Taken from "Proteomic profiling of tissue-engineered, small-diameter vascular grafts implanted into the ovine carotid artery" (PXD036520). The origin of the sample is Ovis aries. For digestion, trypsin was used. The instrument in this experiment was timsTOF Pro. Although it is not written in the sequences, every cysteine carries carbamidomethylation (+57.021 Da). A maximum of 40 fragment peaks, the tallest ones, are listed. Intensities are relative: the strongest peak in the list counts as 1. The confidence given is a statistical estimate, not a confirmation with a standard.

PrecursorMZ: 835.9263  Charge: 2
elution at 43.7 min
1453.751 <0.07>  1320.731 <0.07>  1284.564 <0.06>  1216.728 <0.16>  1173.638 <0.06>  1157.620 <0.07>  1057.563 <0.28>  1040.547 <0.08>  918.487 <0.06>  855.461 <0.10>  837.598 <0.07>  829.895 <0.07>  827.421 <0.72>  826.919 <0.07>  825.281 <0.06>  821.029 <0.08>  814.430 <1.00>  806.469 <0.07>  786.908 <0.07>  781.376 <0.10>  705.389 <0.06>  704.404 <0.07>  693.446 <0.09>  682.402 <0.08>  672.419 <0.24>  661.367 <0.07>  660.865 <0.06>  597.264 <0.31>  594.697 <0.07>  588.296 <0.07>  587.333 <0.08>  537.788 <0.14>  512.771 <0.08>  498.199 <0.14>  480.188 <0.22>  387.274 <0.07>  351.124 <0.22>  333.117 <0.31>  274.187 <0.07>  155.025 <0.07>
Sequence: (+43.01)-GYSFVTTAEREIVR, 40%
Precursor neutral mass: 1669.838 Da
Labelled peaks: 274.19: y2, 387.27: y3, 672.42: y5, 1173.64: y10, 587.33: y10++, 1320.73: y11, 660.87: y11++, 351.12: b3, 498.20: b4, 597.26: b5, 1284.56: b11, 855.46: y7-NH3, 1057.56: y9-NH3, 333.12: b3-H2O, 480.19: b4-H2O, 826.92: p-H2O++, 827.42: p-NH3++, 661.37: y11++ isotope